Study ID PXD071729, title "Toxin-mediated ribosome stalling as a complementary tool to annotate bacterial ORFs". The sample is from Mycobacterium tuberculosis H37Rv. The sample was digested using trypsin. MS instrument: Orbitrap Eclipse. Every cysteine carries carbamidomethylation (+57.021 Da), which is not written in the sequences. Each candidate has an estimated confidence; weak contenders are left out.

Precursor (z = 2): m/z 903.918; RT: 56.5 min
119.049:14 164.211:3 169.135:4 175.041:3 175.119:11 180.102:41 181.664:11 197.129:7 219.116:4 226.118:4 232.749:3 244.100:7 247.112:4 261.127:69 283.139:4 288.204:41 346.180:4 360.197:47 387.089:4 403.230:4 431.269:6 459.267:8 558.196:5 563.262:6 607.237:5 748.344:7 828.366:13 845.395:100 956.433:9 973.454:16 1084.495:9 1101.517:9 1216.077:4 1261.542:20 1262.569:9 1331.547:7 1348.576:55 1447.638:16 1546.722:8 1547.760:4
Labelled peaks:
175.119,y(1)
288.204,y(2)
403.230,y(3)
563.262,y(4)
748.344,y(6)
845.395,y(7)
973.454,y(8)
1101.517,y(9)
1261.542,y(10)
1348.576,y(11)
1447.638,y(12)
1546.722,y(13)
261.127,b(2)
360.197,b(3)
459.267,b(4)
828.366,y(7)-NH3
956.433,y(8)-NH3
1084.495,y(9)-NH3
1331.547,y(11)-NH3
197.129,b(2)-CH4SO
431.269,a(4)
219.116,internal M[Oxidation]V-CO
226.118,internal QP
247.112,internal M[Oxidation]V
283.139,internal QPG
346.180,internal M[Oxidation]VV
558.196,internal PGQCD
Top hit: LM[Oxidation]VVSCQQPGQCDIR [99%]
Formula: C72H123N23O25S3
Calculated mass: 1805.8223 Da
Explained intensity: 81%
Backbone bonds with an ion: 12 of 14
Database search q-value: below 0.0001
Source protein: Acyltransferase PapA3 (papA3, P9WIK5)
Taxon: Mycobacterium tuberculosis
Order not fixed by the main ion series: L1-M2, G10-Q11